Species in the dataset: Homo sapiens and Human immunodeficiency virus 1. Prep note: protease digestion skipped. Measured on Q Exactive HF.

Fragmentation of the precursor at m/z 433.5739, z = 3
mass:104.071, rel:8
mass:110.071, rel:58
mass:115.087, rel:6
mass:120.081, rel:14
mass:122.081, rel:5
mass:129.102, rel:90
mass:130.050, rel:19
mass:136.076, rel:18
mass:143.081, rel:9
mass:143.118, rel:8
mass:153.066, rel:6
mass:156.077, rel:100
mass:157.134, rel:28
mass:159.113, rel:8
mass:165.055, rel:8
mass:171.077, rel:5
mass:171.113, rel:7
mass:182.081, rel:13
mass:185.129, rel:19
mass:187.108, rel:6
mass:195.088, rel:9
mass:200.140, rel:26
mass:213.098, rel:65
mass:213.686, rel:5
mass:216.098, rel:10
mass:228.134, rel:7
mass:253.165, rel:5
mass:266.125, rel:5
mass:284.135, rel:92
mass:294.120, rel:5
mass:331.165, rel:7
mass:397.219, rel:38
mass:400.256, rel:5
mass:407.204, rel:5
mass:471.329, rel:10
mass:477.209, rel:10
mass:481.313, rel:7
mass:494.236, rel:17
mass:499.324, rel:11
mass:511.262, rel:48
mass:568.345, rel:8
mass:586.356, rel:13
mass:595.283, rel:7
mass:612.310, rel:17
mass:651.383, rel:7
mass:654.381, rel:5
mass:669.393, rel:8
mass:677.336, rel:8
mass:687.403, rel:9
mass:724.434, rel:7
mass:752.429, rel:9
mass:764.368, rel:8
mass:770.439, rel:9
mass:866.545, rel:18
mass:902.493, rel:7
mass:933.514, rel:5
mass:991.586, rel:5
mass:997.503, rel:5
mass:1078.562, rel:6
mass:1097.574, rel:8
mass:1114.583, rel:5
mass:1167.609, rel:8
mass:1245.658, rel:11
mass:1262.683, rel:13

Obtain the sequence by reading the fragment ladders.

The precursor m/z of 433.5739 at charge 3+ translates to a neutral mass of 1297.700 Da.

Reading from the C-terminal end, the y series starts at water plus a proton (19.018):
y1 156.077: +137.059 = H
y2 213.098: +57.021 = G
y3 284.135: +71.037 = A
y4 397.219: +113.084 = L/I
y5 511.262: +114.043 = N
y6 612.310: +101.048 = T
y 1114.583: +502.273 = a gap of unknown composition
Last y -> MH+ (whole peptide): 184.12 = a gap, perhaps A + L/I

b fragments, read from the N-terminus, starting with one proton (1.007):
b2 185.129: +184.122 = a gap, perhaps A + L/I
b4 400.256: +215.127 = a gap, perhaps K + S
b5 499.324: +99.068 = V
b6 586.356: +87.032 = S
b7 687.403: +101.047 = T
b9 902.493: +215.090 = a gap, perhaps N + T, or Q + S

These singly charged ions give only part of the sequence: {184.122}{215.127}VSTTNLAGH. I and L are not distinguished.

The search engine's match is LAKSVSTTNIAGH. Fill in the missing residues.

- LA: calculated 184.121, observed 184.122
- KS: calculated 215.127, observed 215.127
Its calculated mass is 1297.699 Da, and the precursor gives 1297.700.

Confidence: 99%
Ions assigned: 156.077 [y1], 284.135 [y3], 213.098 [y2], 110.071 [imm. H], 511.262 [y5], 397.219 [y4], 157.134 [a2], 200.140 [int(AK)], 185.129 [b2], 494.236 [y5-NH3], 612.310 [y6], 586.356 [b6], 499.324 [b5], 471.329 [a5], 216.098 [int(TN)], 687.403 [b7], 195.088 [y2-H2O], 770.439 [b8-H2O], 669.393 [b7-H2O], 1167.609 [y12-H2O], 159.113 [int(SV-CO)], 568.345 [b6-H2O], 902.493 [b9], 481.313 [b5-H2O], 228.134 [int(NI)], 595.283 [y6-NH3], 187.108 [int(SV)], 266.125 [y3-H2O], 400.256 [b4], 1114.583 [y11]